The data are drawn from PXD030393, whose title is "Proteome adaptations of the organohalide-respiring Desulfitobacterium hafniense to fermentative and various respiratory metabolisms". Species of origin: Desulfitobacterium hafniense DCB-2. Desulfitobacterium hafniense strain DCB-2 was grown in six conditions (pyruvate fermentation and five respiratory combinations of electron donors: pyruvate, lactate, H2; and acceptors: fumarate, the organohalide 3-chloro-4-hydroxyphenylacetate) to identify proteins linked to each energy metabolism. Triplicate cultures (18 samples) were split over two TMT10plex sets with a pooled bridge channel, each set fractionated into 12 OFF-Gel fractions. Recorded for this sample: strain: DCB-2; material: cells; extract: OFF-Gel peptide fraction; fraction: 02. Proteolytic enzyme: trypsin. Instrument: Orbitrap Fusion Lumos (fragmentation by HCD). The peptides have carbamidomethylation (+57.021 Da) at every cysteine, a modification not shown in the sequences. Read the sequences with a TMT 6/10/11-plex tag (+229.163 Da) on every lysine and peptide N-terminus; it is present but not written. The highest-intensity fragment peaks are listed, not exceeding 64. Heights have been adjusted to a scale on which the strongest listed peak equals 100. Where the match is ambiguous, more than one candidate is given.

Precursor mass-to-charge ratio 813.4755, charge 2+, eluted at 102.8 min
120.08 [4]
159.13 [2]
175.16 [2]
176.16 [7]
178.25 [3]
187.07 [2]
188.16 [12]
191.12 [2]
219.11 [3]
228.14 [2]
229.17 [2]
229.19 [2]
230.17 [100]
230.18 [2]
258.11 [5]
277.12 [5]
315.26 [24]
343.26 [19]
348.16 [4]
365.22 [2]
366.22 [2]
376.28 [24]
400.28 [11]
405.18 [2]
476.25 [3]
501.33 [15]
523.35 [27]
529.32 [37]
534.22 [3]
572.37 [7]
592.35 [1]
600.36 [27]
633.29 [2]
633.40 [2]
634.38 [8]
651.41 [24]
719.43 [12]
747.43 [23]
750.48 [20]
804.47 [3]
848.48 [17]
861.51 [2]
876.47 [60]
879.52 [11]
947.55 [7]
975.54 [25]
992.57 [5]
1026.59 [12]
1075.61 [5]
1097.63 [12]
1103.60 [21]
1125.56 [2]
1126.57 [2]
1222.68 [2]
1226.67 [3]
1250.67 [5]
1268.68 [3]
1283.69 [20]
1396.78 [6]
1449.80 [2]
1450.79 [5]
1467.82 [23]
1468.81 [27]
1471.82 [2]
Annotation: 376.28 -> y(1) +K, 523.35 -> y(2) +F, 651.41 -> y(3) +Q, 750.48 -> y(4) +V, 879.52 -> y(5) +E, 1026.59 -> y(6) +F, 1097.63 -> y(7) +A, 1226.67 -> y(8) +E, 1283.69 -> y(9) +G, 343.26 -> b(1) +I, 400.28 -> b(2) +G, 529.32 -> b(3) +E, 600.36 -> b(4) +A, 747.43 -> b(5) +F, 876.47 -> b(6) +E, 975.54 -> b(7) +V, 1103.60 -> b(8) +Q, 1250.67 -> b(9) +F, 633.40 -> y(3)-H2O, 634.38 -> y(3)-NH3, 861.51 -> y(5)-H2O, 315.26 -> a(1), 501.33 -> a(3), 572.37 -> a(4), 719.43 -> a(5), 848.48 -> a(6), 947.55 -> a(7), 1075.61 -> a(8), 1222.68 -> a(9), 804.47 -> precursor-H2O++, 187.07 -> internal GE, 191.12 -> internal AF-CO, 219.11 -> internal AF, 228.14 -> internal VQ, 258.11 -> internal GEA, 277.12 -> internal FE, 348.16 -> internal EAF, 405.18 -> internal GEAF, 120.08 -> imm F, 230.17 -> whole tag
Match: IGEAFEVQFK (99%)
Elemental formula: C71[13C]8H122N14[15N]2O20
Calculated monoisotopic mass: 1624.9230 Da
Mass error: +8.2 ppm
Explained intensity: 84%
Cleavages seen: 9 of 9
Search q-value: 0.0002
Source protein: Methyl-accepting chemotaxis sensory transducer (Dhaf_0686, B8FVW4)
Protein positions: 101-110
Species: Desulfitobacterium hafniense
Precursor neutral mass: 1624.936 Da
Order taken from the database: none